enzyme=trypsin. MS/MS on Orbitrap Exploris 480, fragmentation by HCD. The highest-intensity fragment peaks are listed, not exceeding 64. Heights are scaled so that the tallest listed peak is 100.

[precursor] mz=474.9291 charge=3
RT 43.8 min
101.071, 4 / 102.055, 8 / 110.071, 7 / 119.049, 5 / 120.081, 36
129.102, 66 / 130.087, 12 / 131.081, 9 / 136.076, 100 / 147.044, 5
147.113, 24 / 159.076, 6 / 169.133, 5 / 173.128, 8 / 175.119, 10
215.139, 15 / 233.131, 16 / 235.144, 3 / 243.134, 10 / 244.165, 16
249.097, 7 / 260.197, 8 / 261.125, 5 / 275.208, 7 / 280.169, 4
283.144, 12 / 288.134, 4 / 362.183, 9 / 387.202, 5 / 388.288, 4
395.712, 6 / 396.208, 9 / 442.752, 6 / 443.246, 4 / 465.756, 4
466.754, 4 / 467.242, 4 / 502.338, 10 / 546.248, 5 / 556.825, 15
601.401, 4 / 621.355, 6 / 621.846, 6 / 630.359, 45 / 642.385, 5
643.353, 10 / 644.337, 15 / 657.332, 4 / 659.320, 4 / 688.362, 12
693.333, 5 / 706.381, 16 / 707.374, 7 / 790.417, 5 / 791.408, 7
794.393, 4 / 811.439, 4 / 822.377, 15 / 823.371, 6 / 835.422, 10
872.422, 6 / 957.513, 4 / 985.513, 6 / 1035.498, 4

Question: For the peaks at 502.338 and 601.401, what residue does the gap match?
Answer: The match is valine (V): gap 99.063, residue mass 99.068.

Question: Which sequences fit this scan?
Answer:
1. YFRPEEVNIKK (confidence 99%)

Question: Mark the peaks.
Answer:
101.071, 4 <unknown> / 102.055, 8 <imm(E)> / 110.071, 7 <unknown> / 119.049, 5 <unknown> / 120.081, 36 <imm(F)>
129.102, 66 <y1-H2O> / 130.087, 12 <y1-NH3> / 131.081, 9 <unknown> / 136.076, 100 <imm(Y)> / 147.044, 5 <unknown>
147.113, 24 <y1> / 159.076, 6 <unknown> / 169.133, 5 <unknown> / 173.128, 8 <unknown> / 175.119, 10 <unknown>
215.139, 15 <unknown> / 233.131, 16 <unknown> / 235.144, 3 <unknown> / 243.134, 10 <unknown> / 244.165, 16 <unknown>
249.097, 7 <unknown> / 260.197, 8 <unknown> / 261.125, 5 <unknown> / 275.208, 7 <y2> / 280.169, 4 <unknown>
283.144, 12 <a2> / 288.134, 4 <unknown> / 362.183, 9 <unknown> / 387.202, 5 <unknown> / 388.288, 4 <y3>
395.712, 6 <unknown> / 396.208, 9 <unknown> / 442.752, 6 <unknown> / 443.246, 4 <unknown> / 465.756, 4 <unknown>
466.754, 4 <unknown> / 467.242, 4 <b3> / 502.338, 10 <y4> / 546.248, 5 <unknown> / 556.825, 15 <y9++>
601.401, 4 <y5> / 621.355, 6 <y10-H2O++> / 621.846, 6 <y10-NH3++> / 630.359, 45 <y10++> / 642.385, 5 <unknown>
643.353, 10 <unknown> / 644.337, 15 <unknown> / 657.332, 4 <unknown> / 659.320, 4 <unknown> / 688.362, 12 <unknown>
693.333, 5 <b5> / 706.381, 16 <unknown> / 707.374, 7 <unknown> / 790.417, 5 <unknown> / 791.408, 7 <unknown>
794.393, 4 <unknown> / 811.439, 4 <unknown> / 822.377, 15 <b6> / 823.371, 6 <unknown> / 835.422, 10 <unknown>
872.422, 6 <unknown> / 957.513, 4 <unknown> / 985.513, 6 <unknown> / 1035.498, 4 <b8>

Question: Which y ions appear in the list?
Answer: y1, y2, y3, y4, y5, y9 and y10.